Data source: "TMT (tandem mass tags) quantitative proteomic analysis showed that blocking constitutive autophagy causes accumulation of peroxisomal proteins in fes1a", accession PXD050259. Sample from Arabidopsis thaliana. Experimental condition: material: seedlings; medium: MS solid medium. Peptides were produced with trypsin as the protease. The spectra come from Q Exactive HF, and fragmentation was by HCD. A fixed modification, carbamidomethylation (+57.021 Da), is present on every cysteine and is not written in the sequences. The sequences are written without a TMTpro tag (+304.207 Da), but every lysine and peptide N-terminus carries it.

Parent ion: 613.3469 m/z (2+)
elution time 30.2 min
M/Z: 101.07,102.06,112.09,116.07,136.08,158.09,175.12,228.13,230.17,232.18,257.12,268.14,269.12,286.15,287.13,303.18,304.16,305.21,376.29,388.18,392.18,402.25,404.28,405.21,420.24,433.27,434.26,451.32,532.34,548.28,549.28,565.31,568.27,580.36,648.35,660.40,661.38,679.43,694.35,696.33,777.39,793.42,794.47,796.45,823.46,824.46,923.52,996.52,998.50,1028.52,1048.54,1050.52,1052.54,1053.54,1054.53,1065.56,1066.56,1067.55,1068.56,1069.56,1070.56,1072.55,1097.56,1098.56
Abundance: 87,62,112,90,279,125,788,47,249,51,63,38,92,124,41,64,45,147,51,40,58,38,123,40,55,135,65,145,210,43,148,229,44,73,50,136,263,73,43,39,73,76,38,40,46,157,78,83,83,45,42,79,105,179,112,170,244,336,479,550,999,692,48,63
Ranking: {"QVEYVQR": "high"}
PTMs: only the fixed ones | Molecular formula: C48[13C]7H89N13[15N]2O16 | Calculated monoisotopic mass: 1224.6787 Da | Precursor error: +0.4 ppm | Share of listed intensity explained: 31% | Bond coverage: 6 of 6 | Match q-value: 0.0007 | Precursor neutral mass: 1224.679 Da
Peak annotations: imm. Q 101.07, imm. E 102.06, imm. R-NH3 112.09, imm. Y 136.08, y1-NH3 158.09, y1 175.12, y2-NH3 286.15, y2 303.18, cleaved tag 305.21, internal VEY 392.18, y3 402.25, b1 433.27, b2 532.34, y4-NH3 548.28, y4 565.31, b3 661.38, y5 694.35, y6 793.42, b5 923.52
Probable second peptide in the scan: VQQYTER [z=2] - y2 304.16, y3 405.21, y4 568.27, b3 660.40, y5 696.33, b4 823.46